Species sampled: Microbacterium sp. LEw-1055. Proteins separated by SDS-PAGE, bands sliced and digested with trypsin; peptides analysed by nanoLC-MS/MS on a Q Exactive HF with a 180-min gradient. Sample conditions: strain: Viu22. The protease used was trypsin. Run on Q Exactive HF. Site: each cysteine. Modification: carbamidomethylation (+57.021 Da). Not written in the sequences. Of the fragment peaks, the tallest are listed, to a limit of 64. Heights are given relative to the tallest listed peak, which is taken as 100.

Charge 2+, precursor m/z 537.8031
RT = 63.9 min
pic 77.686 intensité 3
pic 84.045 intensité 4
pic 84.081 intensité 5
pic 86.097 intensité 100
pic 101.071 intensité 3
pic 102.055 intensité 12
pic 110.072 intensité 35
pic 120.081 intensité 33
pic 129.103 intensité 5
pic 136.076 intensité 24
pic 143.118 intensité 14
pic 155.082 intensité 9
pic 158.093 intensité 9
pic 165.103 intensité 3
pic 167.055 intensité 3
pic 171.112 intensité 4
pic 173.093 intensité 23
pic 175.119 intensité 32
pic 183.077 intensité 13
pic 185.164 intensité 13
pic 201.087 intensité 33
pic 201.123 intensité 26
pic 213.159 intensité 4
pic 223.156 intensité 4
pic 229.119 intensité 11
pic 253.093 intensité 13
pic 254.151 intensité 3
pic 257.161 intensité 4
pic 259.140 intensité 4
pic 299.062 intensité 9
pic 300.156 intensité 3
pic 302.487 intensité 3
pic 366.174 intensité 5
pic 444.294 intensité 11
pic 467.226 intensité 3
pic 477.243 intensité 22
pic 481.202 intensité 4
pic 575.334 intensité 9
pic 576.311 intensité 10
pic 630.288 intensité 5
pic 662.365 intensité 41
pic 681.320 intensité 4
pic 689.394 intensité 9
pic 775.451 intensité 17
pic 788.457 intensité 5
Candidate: EAVISMGIVR - secure
Mods: none
Molecular formula: C46H83N13O14S
Theoretical neutral mass: 1073.5903 Da
Mass error: +1.2 ppm
Bond coverage: 6 of 9
Order not fixed by the main ion series: E1-A2, G7-V9
Marked peaks:
pic 77.686 intensité 3 <unknown>
pic 84.045 intensité 4 <imm(E-H2O)>
pic 84.081 intensité 5 <unknown>
pic 86.097 intensité 100 <imm(L/I)>
pic 101.071 intensité 3 <unknown>
pic 102.055 intensité 12 <a1>
pic 110.072 intensité 35 <unknown>
pic 120.081 intensité 33 <unknown>
pic 129.103 intensité 5 <unknown>
pic 136.076 intensité 24 <unknown>
pic 143.118 intensité 14 <AV-CO internal>
pic 155.082 intensité 9 <unknown>
pic 158.093 intensité 9 <y1-NH3>
pic 165.103 intensité 3 <unknown>
pic 167.055 intensité 3 <unknown>
pic 171.112 intensité 4 <AV internal>
pic 173.093 intensité 23 <a2>
pic 175.119 intensité 32 <y1>
pic 183.077 intensité 13 <b2-H2O>
pic 185.164 intensité 13 <VI-CO internal>
pic 201.087 intensité 33 <b2>
pic 201.123 intensité 26 <IS internal>
pic 213.159 intensité 4 <VI internal>
pic 223.156 intensité 4 <unknown>
pic 229.119 intensité 11 <unknown>
pic 253.093 intensité 13 <unknown>
pic 254.151 intensité 3 <unknown>
pic 257.161 intensité 4 <y2-NH3>
pic 259.140 intensité 4 <unknown>
pic 299.062 intensité 9 <unknown>
pic 300.156 intensité 3 <b3>
pic 302.487 intensité 3 <unknown>
pic 366.174 intensité 5 <unknown>
pic 444.294 intensité 11 <y4>
pic 467.226 intensité 3 <unknown>
pic 477.243 intensité 22 <unknown>
pic 481.202 intensité 4 <unknown>
pic 575.334 intensité 9 <y5>
pic 576.311 intensité 10 <unknown>
pic 630.288 intensité 5 <unknown>
pic 662.365 intensité 41 <y6>
pic 681.320 intensité 4 <unknown>
pic 689.394 intensité 9 <unknown>
pic 775.451 intensité 17 <y7>
pic 788.457 intensité 5 <unknown>